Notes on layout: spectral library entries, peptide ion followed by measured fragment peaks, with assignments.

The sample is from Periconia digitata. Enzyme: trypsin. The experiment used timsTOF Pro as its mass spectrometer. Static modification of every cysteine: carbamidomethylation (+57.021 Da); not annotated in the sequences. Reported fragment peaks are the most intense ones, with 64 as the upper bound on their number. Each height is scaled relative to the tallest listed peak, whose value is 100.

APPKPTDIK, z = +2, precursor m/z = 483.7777
[798.467 100] [y7]
[573.318 33] [y5]
[895.511 27] [y8]
[636.335 20]
[707.372 18] [b7]
[966.556 16] [p]
[701.414 10] [y6]
[555.307 7] [y5-H2O]
[427.214 5] [int PTDI]
[670.370 4]
[652.366 3]
[767.436 3]
[820.436 3] [b8]
[475.276 3] [p-NH3 2+]
[793.464 3]
[323.201 3]
[314.127 3]
[539.271 3]
[775.464 3]
[749.413 2]
[406.792 2]
[798.652 2]
[781.438 2] [y7-NH3]
[661.362 2]
[470.219 2]
[399.735 2] [y7 2+]
[597.282 2]
[565.303 2]
[231.868 2]
[260.193 2] [y2]
[654.373 2]
[809.406 2]
[680.373 2]
[614.324 1]
[897.535 1]
[493.265 1]
[363.120 1]
[377.227 1]
[396.728 1]
[283.175 1]
[457.224 1]
[798.362 1]
[584.980 1]
[529.296 1]
[400.780 1]
[783.454 1]
Certainty: 0.99